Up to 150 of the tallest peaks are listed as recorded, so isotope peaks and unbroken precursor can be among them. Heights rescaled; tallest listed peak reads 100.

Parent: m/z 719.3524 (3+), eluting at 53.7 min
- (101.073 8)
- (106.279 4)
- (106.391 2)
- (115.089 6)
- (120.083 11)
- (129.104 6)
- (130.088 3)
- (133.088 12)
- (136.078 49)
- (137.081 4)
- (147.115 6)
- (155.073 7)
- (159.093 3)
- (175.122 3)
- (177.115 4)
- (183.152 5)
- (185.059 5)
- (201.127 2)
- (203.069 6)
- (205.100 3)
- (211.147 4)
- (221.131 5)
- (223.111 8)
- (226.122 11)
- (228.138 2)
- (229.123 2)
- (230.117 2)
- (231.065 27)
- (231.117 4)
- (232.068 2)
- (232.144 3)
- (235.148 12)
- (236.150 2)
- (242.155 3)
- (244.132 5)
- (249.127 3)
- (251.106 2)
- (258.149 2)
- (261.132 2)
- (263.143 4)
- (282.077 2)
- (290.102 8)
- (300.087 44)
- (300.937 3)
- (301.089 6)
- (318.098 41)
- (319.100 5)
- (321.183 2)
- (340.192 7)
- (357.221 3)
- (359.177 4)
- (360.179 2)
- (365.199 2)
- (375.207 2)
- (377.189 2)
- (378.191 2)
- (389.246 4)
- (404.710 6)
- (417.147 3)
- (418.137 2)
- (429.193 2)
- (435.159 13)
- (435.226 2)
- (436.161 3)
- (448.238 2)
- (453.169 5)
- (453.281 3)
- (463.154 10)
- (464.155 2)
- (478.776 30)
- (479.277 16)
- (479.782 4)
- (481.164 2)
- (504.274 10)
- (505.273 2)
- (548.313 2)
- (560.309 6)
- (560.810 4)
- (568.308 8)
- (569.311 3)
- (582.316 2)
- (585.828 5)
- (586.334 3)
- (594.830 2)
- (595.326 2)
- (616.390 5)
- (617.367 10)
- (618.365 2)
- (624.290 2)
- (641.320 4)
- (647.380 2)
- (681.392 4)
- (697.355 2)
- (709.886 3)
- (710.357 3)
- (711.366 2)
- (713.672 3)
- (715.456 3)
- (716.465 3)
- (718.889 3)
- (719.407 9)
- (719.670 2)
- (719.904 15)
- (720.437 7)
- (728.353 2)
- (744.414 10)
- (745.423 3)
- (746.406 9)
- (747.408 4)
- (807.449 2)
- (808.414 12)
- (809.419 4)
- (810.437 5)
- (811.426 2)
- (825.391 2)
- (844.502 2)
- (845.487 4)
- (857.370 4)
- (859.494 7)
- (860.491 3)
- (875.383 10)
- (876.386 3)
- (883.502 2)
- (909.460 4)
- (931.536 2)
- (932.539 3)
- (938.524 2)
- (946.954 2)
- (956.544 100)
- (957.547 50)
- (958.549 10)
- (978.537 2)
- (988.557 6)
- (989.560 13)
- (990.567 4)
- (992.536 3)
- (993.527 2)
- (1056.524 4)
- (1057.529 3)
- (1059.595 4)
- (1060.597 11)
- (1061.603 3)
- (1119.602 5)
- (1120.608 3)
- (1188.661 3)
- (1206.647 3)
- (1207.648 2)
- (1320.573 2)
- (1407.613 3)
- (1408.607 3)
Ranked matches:
  NLHFESM[Oxidation]PQFTPELFM[Oxidation]R - 90%
Formula: C97H142N24O28S2 | Monoisotopic mass: 2154.9867 Da | Mass error: +22.6 ppm | Cleavages seen: 9 of 16 | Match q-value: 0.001 | From protein: Peptide chain release factor 3 (prfC, A0A1D2K1X5) | Taxon: Brochothrix thermosphacta | Order not shown by the fragments: N1-L2, F4-S6, P8-Q9, P12-E13, L14-M16
Fragment annotation:
- 101.073: imm(Q)
- 120.083: imm(F)
- 175.122: y1
- 228.138: b2
- 365.199: b3
- 404.710: y6²⁺
- 429.193: b7-H2O²⁺
- 582.316: y4
- 624.290: b10²⁺
- 641.320: y10²⁺
- 713.672: precursor-NH3³⁺
- 728.353: b6
- 744.414: y6-CH4SO
- 745.423: y6-CH4SO M+1
- 808.414: y6
- 809.419: y6 M+1
- 857.370: b7-H2O
- 875.383: b7
- 876.386: b7 M+1
- 909.460: y7
- 992.536: y8-CH4SO
- 1056.524: y8
- 1057.529: y8 M+1

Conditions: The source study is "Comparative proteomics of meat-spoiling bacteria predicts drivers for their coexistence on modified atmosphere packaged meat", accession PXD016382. Proteins were proteolysed with trypsin. These are HCD spectra acquired on Q Exactive HF-X.